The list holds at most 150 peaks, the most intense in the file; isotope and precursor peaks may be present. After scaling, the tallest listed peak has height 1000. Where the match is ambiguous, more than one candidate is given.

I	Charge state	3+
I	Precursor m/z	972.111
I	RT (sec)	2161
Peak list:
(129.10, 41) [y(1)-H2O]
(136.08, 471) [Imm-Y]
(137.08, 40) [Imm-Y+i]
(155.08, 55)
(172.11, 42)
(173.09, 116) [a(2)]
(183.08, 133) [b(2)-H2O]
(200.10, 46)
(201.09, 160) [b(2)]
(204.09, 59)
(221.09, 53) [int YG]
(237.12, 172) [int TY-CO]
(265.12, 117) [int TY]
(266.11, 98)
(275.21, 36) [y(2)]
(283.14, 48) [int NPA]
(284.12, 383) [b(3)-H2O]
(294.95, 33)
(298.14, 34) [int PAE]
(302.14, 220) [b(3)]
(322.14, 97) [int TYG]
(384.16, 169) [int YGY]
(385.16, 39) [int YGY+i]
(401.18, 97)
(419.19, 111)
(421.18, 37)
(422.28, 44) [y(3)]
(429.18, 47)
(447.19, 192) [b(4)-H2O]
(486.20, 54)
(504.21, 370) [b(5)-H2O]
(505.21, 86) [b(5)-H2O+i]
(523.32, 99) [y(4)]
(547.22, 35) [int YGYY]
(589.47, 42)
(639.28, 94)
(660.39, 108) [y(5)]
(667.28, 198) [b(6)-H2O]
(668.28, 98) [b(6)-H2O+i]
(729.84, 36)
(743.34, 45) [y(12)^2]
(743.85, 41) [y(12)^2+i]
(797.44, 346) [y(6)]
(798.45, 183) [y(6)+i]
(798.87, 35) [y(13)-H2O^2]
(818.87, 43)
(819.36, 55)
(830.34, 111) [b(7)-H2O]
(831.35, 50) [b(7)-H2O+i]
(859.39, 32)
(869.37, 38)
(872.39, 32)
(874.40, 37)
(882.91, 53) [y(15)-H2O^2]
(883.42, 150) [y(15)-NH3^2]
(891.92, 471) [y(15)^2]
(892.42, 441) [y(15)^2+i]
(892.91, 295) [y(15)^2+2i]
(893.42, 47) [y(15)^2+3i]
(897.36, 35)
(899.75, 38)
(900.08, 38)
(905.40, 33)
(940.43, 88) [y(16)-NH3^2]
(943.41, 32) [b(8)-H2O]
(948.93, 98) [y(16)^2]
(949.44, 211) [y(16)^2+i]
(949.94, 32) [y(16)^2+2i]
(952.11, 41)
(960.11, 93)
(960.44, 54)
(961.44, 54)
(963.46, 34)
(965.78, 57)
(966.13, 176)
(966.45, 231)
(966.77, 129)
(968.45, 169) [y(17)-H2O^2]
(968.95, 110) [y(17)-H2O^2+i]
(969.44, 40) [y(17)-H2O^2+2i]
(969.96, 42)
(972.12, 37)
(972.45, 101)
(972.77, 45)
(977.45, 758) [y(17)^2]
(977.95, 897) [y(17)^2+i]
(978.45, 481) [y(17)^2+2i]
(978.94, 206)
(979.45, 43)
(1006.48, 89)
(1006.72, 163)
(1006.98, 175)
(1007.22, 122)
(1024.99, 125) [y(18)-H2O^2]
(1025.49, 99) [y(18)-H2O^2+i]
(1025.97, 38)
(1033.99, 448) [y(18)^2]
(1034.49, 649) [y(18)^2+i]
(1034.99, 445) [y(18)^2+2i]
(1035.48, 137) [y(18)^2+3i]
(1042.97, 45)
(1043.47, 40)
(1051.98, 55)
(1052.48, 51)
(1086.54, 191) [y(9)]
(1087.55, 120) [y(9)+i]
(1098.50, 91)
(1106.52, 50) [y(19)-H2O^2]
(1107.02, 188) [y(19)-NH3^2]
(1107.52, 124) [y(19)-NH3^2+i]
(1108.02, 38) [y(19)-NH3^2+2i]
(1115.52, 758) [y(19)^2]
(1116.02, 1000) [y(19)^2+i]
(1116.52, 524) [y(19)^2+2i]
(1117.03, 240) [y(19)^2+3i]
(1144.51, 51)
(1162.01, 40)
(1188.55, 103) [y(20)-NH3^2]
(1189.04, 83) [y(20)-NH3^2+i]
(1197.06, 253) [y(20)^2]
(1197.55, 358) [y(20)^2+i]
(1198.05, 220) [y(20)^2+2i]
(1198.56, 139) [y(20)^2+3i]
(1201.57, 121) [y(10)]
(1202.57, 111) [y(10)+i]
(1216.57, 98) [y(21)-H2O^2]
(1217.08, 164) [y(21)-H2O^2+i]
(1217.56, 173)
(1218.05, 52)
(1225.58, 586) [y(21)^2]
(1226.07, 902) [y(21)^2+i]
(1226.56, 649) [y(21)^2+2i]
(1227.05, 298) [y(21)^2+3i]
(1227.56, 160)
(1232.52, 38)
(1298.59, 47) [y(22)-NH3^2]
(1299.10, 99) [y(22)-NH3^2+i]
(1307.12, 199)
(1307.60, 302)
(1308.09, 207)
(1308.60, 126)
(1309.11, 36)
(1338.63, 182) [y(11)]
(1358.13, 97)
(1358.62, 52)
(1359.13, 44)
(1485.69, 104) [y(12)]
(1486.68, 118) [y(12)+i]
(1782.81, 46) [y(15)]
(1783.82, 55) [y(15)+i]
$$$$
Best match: Q[Deamidated]ATYGYYLGNPAEFHDSSDHHTFKK - 0.99
Modified residues: deamidation on Q1
Monoisotopic mass: 2913.2994 Da
Share of listed intensity explained: 79%
From protein: Reticulocalbin-1 (RCN1, Q15293)
Location: 142-166
Stretches of unproven order: Q1-A2, P11-E13, S17-D19

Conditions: The sample analysed here came from Homo sapiens. Proteins were digested with trypsin. Fragmentation technique: HCD.